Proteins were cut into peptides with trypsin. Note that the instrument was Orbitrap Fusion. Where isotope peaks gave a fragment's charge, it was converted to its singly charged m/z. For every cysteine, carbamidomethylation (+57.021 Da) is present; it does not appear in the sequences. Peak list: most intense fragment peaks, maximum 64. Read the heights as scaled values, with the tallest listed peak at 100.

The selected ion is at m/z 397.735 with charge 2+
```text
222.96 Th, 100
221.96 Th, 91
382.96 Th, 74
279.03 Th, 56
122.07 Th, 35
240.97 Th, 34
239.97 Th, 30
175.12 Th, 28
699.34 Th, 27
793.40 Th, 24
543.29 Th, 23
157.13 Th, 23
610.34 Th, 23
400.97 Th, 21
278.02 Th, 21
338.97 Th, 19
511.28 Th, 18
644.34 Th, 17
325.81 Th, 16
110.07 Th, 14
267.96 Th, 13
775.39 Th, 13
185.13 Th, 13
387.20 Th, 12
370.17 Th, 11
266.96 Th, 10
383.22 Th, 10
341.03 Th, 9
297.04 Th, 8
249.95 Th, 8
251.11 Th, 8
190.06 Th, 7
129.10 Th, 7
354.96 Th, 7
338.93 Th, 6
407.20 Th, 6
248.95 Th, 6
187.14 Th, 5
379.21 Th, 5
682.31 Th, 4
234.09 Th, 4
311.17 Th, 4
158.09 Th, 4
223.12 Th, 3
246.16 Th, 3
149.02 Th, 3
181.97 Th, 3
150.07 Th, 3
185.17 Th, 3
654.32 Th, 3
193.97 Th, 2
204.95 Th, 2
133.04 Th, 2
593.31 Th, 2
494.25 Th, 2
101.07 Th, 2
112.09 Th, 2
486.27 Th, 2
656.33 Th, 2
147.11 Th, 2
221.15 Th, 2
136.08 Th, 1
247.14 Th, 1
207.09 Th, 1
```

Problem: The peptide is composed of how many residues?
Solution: Its length is 7 residues.

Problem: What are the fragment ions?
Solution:
imm Q 101.07
imm H 110.07
imm R-NH3 112.09
a2 157.13
y1-NH3 158.09
y1 175.12
b2 185.13
y2 246.16
y3 383.22
y4-NH3 494.25
y4 511.28
y5-NH3 593.31
y5 610.34

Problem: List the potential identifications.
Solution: ALVQHAR (prob. 98%)

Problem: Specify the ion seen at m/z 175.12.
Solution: m/z 175.12 is identified as y1, representing the last residue (R), charge 1+.